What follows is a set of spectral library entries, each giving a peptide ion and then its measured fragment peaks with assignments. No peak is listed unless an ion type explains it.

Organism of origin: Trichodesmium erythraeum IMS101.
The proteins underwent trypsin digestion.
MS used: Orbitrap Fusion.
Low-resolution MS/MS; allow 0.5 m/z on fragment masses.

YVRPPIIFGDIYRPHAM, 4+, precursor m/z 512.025
m/z = 726.4 | relInt = 1000 | assignment = b6;
m/z = 774.4 | relInt = 744 | assignment = y6;
m/z = 136.2 | relInt = 708 | assignment = Y immonium;
m/z = 1059.5 | relInt = 693 | assignment = y9;
m/z = 698.4 | relInt = 687 | assignment = a6;
m/z = 727.4 | relInt = 601 | assignment = b6 13C;
m/z = 419.3 | relInt = 575 | assignment = b3;
m/z = 235.2 | relInt = 538 | assignment = a2;
m/z = 516.3 | relInt = 482 | assignment = b4;
m/z = 775.4 | relInt = 370 | assignment = y6 13C;
m/z = 887.4 | relInt = 318 | assignment = y7;
m/z = 839.4 | relInt = 304 | assignment = b7;
m/z = 258.7 | relInt = 300 | assignment = b4++;
m/z = 604.3 | relInt = 290 | assignment = y10++;
m/z = 1206.5 | relInt = 272 | assignment = y10;
m/z = 1207.5 | relInt = 249 | assignment = y10 13C;
m/z = 530.3 | relInt = 214 | assignment = y9++;
m/z = 888.4 | relInt = 201 | assignment = y7 13C;
m/z = 611.3 | relInt = 176 | assignment = y5;
m/z = 1002.5 | relInt = 172 | assignment = y8;
m/z = 455.3 | relInt = 171 | assignment = y4;
m/z = 517.3 | relInt = 171 | assignment = b4 13C;
m/z = 307.2 | relInt = 139 | assignment = b5++;
m/z = 1003.4 | relInt = 134 | assignment = y8 13C;
m/z = 493.7 | relInt = 129 | assignment = b8++
Estimated probability: 99%